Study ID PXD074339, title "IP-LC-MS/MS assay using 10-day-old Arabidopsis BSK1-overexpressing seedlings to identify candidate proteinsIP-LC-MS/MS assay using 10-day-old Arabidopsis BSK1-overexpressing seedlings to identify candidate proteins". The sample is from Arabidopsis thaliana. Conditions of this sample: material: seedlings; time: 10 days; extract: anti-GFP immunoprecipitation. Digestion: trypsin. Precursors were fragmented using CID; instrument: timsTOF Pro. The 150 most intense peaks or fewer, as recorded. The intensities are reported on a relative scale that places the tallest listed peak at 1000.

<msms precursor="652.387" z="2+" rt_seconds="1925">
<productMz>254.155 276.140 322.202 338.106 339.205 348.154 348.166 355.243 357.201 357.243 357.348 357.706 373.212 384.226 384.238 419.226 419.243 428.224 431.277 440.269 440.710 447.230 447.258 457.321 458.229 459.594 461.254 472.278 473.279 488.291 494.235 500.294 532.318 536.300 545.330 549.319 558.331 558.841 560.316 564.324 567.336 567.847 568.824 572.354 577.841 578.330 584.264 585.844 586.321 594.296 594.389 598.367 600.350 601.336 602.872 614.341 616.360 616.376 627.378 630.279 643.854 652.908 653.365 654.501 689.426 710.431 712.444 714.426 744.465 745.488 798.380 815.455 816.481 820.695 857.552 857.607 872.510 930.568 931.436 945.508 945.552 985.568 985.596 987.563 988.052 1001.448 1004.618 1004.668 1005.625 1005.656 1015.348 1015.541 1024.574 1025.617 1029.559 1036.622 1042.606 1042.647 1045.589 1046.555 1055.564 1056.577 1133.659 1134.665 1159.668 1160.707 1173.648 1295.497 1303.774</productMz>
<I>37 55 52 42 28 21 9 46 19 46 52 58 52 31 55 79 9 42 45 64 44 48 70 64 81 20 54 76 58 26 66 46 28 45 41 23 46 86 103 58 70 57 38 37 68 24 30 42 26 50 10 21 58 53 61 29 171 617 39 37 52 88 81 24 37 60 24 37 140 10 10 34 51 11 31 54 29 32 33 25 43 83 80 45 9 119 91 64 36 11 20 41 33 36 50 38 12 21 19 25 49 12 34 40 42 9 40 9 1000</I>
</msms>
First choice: VAEFLKPGTTIK, highly likely
PTMs: none | Calculated mass: 1302.7547 Da | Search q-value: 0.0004
Peaks accounted for:
- 616.36: y_6
- 744.47: y_7
- 857.55: y_8
- 1004.62: y_9
- 1133.66: y_10
- 567.34: y_10^2
- 447.23: b_4
- 560.32: b_5
- 598.37: y_6-H2O
- 558.33: y_10-H2O^2
- 384.23: b_7-H2O^2
- 532.32: a_5
- 1303.77: p
- 1005.63: y_9 isotope
- 1134.67: y_10 isotope